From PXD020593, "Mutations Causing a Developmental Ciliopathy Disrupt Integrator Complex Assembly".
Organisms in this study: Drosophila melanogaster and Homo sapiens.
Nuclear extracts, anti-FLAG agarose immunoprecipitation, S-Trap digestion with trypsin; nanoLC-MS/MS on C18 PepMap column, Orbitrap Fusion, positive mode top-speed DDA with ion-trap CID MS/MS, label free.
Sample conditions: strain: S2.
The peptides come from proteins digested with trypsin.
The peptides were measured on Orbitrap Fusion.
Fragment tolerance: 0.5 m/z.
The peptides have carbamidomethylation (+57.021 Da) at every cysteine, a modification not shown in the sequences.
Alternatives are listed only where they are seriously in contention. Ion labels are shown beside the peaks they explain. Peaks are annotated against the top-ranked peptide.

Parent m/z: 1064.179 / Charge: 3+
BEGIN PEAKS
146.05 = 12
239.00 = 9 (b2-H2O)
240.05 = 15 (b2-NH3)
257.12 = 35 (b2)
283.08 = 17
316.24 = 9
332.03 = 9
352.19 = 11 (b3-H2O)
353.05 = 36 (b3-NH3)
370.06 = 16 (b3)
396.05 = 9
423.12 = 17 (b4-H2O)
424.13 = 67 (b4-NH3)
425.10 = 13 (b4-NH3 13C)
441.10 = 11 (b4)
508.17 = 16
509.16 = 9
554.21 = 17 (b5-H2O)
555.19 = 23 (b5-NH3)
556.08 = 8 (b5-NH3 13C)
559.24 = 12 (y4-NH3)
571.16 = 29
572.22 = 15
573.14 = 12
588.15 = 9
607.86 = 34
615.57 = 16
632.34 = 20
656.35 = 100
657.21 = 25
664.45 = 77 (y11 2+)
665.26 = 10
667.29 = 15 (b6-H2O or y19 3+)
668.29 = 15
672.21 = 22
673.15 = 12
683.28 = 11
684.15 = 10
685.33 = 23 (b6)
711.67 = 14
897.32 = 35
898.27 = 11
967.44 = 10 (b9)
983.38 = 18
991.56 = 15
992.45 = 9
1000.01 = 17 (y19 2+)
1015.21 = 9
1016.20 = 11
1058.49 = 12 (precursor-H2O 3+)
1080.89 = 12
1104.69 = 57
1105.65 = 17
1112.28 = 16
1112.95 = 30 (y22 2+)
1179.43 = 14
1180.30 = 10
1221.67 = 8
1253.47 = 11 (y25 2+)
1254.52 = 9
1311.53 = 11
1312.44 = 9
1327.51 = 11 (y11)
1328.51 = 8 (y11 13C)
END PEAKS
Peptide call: QQLAMLPGQPGAPSGSGSAQPPPGQQM[Oxidation]HYTR 0.90
Chemical formula: C135H212N42O44S2
Theoretical neutral mass: 3189.5084 Da
Share of listed intensity explained: 42%
Protein match: LD41464p (Dmel\CG17002, Q7JQT8)
Protein positions: 388-418
Species: Drosophila melanogaster
Precursor neutral mass: 3189.515 Da